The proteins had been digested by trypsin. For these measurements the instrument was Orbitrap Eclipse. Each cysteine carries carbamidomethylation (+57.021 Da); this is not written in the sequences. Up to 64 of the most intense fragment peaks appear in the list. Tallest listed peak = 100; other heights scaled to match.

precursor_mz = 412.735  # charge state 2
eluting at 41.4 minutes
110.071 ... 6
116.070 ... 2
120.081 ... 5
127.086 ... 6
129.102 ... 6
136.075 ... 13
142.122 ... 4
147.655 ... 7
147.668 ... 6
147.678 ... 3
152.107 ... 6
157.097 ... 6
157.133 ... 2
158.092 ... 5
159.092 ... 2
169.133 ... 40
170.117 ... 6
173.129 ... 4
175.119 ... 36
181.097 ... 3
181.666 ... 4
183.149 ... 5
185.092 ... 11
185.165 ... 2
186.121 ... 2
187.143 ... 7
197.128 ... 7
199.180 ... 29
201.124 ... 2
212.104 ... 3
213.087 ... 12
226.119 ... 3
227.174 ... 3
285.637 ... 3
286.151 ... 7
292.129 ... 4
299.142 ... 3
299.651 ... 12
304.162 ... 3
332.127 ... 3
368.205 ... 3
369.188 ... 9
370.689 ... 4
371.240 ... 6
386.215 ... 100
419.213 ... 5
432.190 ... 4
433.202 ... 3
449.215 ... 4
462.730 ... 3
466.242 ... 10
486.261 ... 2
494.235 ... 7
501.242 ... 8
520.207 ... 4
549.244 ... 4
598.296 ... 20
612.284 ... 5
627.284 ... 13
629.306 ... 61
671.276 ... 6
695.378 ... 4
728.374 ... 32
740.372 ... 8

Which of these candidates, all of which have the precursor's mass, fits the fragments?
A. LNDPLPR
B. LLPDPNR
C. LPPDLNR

B, that is, LLPDPNR. In terms of matched b and y ions, the counts are 1 for A, 6 for B and 1 for C.

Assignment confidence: 0.90
Fragment annotation: {"y1-NH3": 158.092, "y1": 175.119, "a2": 199.180, "b2": 227.174, "y5^2+": 299.651, "y3-H2O": 368.205, "y3-NH3": 369.188, "y3": 386.215, "y4": 501.242, "y5": 598.296}